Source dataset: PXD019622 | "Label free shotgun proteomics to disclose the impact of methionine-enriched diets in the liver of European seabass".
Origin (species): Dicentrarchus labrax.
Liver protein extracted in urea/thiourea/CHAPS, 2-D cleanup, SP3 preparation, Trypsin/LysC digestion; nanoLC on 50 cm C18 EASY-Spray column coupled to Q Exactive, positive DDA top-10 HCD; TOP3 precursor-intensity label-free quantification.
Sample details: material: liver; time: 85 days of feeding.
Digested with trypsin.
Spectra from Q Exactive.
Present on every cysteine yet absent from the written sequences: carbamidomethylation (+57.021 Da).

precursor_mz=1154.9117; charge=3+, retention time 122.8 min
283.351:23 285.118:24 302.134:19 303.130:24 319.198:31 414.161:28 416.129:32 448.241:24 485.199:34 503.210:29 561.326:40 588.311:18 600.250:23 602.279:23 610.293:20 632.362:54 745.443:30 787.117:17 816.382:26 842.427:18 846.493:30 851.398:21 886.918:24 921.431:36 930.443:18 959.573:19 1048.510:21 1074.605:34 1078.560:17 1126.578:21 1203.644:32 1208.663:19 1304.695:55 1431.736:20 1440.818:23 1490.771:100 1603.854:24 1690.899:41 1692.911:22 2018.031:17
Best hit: SNTEAVTLGNHSPHGQAASIWTEDLTLALETAK
P(correct): 99%
Runners-up: none found
Calculated mass: 3461.7063 Da; Error: +2.0 ppm; Taxon: Dicentrarchus labrax
Annotation:
1490.771 y13
1304.695 y12
632.362 y6
1690.899 y15
561.326 y5
921.431 b19-H2O++
1074.605 y10
485.199 b5-H2O
1203.644 y11
319.198 y3
846.493 y8
745.443 y7
503.210 b5
414.161 b4-H2O
1603.854 y14
448.241 y4
303.130 b3
285.118 b3-H2O
886.918 b18++
602.279 b6
851.398 b17++
1126.578 y21++
302.134 int TEA
959.573 y9
930.443 b19++
2018.031 y19